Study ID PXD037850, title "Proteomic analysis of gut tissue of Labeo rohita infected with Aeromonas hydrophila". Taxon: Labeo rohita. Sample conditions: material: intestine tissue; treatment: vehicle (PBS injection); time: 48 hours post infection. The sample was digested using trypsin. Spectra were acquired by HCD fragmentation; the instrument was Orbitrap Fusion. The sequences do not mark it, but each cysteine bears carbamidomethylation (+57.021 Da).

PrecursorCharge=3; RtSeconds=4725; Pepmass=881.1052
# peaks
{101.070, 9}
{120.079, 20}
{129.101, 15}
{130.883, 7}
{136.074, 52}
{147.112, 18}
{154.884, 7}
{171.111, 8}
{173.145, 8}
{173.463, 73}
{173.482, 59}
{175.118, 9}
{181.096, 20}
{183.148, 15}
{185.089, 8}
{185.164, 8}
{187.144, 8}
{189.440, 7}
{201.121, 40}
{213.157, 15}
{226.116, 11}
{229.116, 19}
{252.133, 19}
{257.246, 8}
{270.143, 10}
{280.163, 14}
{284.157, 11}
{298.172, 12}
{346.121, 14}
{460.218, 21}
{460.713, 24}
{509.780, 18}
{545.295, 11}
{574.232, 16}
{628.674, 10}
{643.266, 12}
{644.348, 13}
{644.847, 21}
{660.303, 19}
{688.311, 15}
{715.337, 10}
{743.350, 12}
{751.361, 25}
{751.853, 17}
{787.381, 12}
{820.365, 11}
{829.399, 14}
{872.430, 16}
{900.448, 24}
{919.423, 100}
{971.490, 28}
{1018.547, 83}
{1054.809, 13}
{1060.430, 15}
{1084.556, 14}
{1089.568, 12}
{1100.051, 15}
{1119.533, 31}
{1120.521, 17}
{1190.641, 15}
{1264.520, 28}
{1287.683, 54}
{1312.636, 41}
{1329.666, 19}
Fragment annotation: none made
Call: no reliable match